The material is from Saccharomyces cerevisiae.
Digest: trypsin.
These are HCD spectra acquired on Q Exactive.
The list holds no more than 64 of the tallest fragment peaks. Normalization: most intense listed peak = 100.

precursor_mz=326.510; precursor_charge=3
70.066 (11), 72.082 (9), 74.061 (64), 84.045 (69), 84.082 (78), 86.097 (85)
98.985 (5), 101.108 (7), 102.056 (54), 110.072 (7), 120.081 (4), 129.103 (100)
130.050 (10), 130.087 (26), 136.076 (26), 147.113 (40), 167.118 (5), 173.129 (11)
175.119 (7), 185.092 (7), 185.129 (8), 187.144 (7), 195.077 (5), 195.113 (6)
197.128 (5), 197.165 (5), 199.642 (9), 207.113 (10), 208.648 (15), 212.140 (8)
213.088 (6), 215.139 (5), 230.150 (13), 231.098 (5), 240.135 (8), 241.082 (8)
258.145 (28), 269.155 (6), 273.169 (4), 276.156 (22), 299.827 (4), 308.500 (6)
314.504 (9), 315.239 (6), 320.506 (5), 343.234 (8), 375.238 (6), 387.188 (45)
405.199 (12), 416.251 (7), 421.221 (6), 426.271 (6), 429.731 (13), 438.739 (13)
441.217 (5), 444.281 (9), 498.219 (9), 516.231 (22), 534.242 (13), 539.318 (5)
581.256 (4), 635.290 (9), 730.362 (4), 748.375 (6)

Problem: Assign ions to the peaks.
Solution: 147.113 [y(1)] | 74.061 [y(1)(2+)] | 276.156 [y(2)] | 405.199 [y(3)] | 534.242 [y(4)] | 635.290 [y(5)] | 748.375 [y(6)] | 438.739 [y(7)(2+)] | 230.150 [b(2)] | 343.234 [b(3)] | 444.281 [b(4)] | 129.103 [y(1)-H2O] | 130.087 [y(1)-NH3] | 258.145 [y(2)-H2O] | 387.188 [y(3)-H2O] | 516.231 [y(4)-H2O] | 730.362 [y(6)-H2O] | 429.731 [y(7)-H2O(2+)] | 212.140 [b(2)-H2O] | 426.271 [b(4)-H2O] | 315.239 [a(3)] | 320.506 [precursor-H2O(3+)] | 187.144 [int. LT-CO] | 197.128 [int. LT-H2O] | 213.088 [int. TE-H2O] | 215.139 [int. LT] | 231.098 [int. TE] | 84.045 [E-H2O immonium] | 84.082 [K-NH3 immonium] | 86.097 [L/I immonium] | 101.108 [K immonium] | 102.056 [E immonium]

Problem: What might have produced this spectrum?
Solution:
  TKLTEEEK (prob. 99%)

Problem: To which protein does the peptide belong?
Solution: Alpha-S2-casein (CSN1S2, P02663, Bos taurus), residues 166 to 173.

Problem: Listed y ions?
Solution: y1, y2, y3, y4, y5, y6 and y7.

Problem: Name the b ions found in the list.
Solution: b2, b3 and b4.